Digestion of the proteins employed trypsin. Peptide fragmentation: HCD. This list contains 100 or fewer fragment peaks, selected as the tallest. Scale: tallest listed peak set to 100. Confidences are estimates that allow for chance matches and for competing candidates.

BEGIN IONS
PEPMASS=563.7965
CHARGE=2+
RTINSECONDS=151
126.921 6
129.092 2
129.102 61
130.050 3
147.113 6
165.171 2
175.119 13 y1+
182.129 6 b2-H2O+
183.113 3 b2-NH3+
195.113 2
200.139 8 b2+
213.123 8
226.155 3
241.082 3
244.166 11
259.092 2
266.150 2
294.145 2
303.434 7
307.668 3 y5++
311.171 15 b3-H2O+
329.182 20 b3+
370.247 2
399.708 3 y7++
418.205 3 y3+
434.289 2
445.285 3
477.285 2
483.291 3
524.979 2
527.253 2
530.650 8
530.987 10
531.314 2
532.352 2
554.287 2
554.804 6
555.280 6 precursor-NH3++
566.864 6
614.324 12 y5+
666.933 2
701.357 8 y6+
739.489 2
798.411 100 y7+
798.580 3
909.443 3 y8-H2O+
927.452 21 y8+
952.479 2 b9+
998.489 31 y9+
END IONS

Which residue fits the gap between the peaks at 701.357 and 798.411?
Between the peaks lies a gap of 97.054, matching proline (P), for which the residue mass is 97.053.

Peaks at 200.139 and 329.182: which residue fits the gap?
The gap equals 129.043 and corresponds to glutamate (E), which has a residue mass of 129.043.

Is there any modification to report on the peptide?
Nope.

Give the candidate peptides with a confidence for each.
KAEPSPVQDR (0.99)